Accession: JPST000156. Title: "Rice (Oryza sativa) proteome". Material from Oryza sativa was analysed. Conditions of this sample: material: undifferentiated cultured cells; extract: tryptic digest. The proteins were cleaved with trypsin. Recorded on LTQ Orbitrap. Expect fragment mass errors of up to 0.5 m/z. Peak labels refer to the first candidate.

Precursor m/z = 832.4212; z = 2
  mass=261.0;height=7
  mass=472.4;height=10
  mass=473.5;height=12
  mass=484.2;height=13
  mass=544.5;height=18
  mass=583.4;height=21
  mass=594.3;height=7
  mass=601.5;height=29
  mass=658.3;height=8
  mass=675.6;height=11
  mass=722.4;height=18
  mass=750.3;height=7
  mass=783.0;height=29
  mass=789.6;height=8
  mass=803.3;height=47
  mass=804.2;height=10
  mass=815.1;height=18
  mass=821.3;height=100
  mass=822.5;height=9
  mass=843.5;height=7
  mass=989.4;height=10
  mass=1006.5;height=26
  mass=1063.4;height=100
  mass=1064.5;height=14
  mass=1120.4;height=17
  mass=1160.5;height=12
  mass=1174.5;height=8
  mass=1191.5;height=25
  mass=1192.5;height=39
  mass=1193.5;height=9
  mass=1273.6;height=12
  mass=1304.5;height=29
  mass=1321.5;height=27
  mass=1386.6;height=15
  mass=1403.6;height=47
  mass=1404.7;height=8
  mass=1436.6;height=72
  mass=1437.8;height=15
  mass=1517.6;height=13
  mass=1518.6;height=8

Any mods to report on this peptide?
No, none to report.

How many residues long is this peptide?
15 amino acid residues.

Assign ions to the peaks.
261.0 y2 +NK, 843.5 y8, 1006.5 y9 +Y, 1063.4 y10 +G, 1192.5 y11 +E, 1321.5 y12 +E, 1436.6 y13 +D, 783.0 y14^2+ +K, 821.3 b7, 989.4 b9 +PA, 1120.4 b10 +M, 1191.5 b11 +A, 1304.5 b12 +L, 1403.6 b13 +V, 1517.6 b14 +N, 1174.5 y11-H2O, 803.3 b7-H2O, 1386.6 b13-NH3, 750.3 b14-H2O^2+, 658.3 b6 or y6-NH3, 822.5 b7 M+1, 1064.5 y10 M+1, 1193.5 y11 M+1, 1404.7 b13 M+1, 1437.8 y13 M+1, 1518.6 b14 M+1

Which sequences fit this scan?
- VKDEEGYPAMALVNK, very strong

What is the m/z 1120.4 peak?
Peak m/z 1120.4 -> b10: the first 10 residues (VKDEEGYPAM), charge 1+.